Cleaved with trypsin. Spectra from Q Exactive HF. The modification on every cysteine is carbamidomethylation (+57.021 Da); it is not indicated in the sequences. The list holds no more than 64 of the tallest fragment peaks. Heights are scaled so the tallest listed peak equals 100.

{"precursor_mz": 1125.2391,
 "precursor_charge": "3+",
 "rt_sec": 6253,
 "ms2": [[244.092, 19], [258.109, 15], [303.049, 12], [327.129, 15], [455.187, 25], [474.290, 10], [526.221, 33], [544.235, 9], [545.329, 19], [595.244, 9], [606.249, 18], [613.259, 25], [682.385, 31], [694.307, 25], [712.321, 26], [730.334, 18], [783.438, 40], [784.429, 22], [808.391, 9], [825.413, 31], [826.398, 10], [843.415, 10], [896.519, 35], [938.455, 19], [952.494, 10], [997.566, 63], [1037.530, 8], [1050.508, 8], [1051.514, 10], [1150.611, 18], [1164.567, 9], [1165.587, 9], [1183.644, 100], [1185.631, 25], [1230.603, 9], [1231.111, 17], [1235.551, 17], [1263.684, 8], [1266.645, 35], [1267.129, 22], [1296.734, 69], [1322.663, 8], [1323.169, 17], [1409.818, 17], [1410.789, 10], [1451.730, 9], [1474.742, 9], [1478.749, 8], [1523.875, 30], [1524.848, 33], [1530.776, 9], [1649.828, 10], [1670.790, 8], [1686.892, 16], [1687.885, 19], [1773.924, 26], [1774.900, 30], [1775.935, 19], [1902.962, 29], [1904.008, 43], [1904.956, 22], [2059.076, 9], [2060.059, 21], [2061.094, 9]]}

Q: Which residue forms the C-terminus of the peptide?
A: Lysine, K.

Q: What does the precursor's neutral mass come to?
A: A neutral mass of 3372.695 Da follows from (m/z − 1.00728) × 3.

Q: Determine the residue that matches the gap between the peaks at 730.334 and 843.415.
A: A gap of 113.081 fits leucine or isoleucine (L/I), residue mass 113.084.

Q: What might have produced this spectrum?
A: GAGEGTASVIANSEAGVESYNIIWTLTHADIVK (near certain)

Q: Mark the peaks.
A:
m/z 474.290: y4+
m/z 545.329: y5+
m/z 682.385: y6+
m/z 783.438: y7+
m/z 896.519: y8+
m/z 997.566: y9+
m/z 1183.644: y10+
m/z 1296.734: y11+
m/z 1409.818: y12+
m/z 1523.875: y13+
m/z 1686.892: y14+
m/z 1773.924: y15+
m/z 1902.962: y16+
m/z 2059.076: y18+
m/z 1230.603: y22++
m/z 1322.663: y24++
m/z 544.235: b7+
m/z 730.334: b9+
m/z 843.415: b10+
m/z 1649.828: y32-H2O++
m/z 455.187: b6-H2O+
m/z 526.221: b7-H2O+
m/z 613.259: b8-H2O+
m/z 712.321: b9-H2O+
m/z 825.413: b10-H2O+
m/z 244.092: internal GEG
m/z 258.109: internal AGE
m/z 1231.111: y22++ M+1
m/z 1323.169: y24++ M+1
m/z 1687.885: y14+ M+1

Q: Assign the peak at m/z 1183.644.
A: mz=1183.644; ion=y10+; description=the last 10 residues (WTLTHADIVK), charge 1+

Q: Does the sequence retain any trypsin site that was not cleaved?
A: No.